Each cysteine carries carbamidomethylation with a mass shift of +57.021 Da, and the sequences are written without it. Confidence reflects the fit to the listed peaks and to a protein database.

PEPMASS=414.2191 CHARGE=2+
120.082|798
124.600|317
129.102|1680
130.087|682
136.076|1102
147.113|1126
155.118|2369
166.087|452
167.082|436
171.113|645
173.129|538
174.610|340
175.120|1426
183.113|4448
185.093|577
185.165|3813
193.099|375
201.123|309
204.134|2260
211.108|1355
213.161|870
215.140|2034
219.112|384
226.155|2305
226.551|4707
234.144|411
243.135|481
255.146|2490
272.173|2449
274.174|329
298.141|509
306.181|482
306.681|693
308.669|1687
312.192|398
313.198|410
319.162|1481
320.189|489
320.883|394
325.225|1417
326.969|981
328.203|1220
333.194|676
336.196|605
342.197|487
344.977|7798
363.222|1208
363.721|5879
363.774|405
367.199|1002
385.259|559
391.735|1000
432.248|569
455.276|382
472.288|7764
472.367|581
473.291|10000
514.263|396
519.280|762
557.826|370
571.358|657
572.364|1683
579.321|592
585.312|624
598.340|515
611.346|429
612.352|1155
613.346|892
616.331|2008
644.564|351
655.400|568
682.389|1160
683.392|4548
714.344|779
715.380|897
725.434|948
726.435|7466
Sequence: LEAFYGK
P(correct): 0.90
Modifications: none; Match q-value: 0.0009; Residues whose order the peaks leave open: none
Fragment matches: {"120.082": "F immonium", "129.102": "y1-H2O", "130.087": "y1-NH3", "136.076": "Y immonium", "147.113": "y1", "204.134": "y2", "215.140": "a2", "243.135": "b2", "367.199": "y3", "514.263": "y4", "585.312": "y5", "714.344": "y6"}

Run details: The sample is from Fomitopsis pinicola. The proteins underwent trypsin digestion. The mass spectrometer was Orbitrap Exploris 480.